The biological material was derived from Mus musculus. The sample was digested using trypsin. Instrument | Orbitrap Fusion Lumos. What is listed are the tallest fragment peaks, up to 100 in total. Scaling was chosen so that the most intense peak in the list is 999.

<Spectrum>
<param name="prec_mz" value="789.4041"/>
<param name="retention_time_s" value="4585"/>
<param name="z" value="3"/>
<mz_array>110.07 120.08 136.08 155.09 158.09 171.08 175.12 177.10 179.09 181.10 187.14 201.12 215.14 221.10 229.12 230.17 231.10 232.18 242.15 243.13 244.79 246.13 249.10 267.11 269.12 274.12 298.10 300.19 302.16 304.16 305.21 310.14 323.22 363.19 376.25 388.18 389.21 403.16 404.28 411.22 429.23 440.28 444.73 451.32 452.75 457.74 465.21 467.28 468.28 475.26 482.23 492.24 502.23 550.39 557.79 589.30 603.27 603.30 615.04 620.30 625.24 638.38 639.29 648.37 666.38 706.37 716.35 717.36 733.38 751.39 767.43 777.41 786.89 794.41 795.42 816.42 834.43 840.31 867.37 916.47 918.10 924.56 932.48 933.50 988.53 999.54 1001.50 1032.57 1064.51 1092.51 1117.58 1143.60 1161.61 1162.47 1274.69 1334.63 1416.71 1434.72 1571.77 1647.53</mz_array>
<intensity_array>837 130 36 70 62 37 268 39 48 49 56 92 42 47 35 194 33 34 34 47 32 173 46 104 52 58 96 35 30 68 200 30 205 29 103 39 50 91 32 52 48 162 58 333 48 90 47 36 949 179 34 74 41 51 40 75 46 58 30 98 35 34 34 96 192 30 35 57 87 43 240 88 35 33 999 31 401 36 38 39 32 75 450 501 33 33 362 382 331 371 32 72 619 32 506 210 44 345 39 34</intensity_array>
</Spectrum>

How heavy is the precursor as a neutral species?
By the relation M = (m/z − 1.00728) × 3, M is 2365.190 Da.

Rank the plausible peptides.
[+304.2071]-YPTEHC[+57.0215]IEVVTLQSTER
P(correct): 99%

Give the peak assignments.
110.07 imm(H), 136.08 imm(Y), 158.09 y1-NH3, 175.12 y1, 187.14 int. TL-CO, 201.12 int. VT, 215.14 int. TL, 229.12 int. EV, 231.10 int. TE, 242.15 int. LQ, 243.13 int. IE, 246.13 int. C[+57.0215]I-CO, 249.10 int. EH-H2O, 267.11 int. EH, 274.12 int. C[+57.0215]I, 298.10 int. HC[+57.0215], 300.19 int. VVT, 304.16 y2, 305.21 whole tag, 388.18 y3-NH3, 403.16 int. C[+57.0215]IE, 429.23 int. EVVT, 440.28 a1, 457.74 b5-H2O++, 465.21 int. PTEH, 468.28 b1, 492.24 y4, 502.23 int. C[+57.0215]IEV, 603.27 y5-NH3, 603.30 b7++, 620.30 y5, 625.24 int. PTEHC[+57.0215], 638.38 a3, 648.37 b3-H2O, 666.38 b3, 716.35 y6-NH3, 717.36 b9++, 733.38 y6, 767.43 a4, 777.41 b4-H2O, 795.42 b4, 816.42 y7-H2O, 834.43 y7, 916.47 y8-NH3, 932.48 b5, 933.50 y8, 1032.57 y9, 1064.51 a6, 1092.51 b6, 1143.60 y10-H2O, 1161.61 y10, 1274.69 y11, 1334.63 b8, 1416.71 y12-H2O, 1434.72 y12, 1571.77 y13

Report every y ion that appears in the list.
y1, y2, y4, y5, y6, y7, y8, y9, y10, y11, y12 and y13.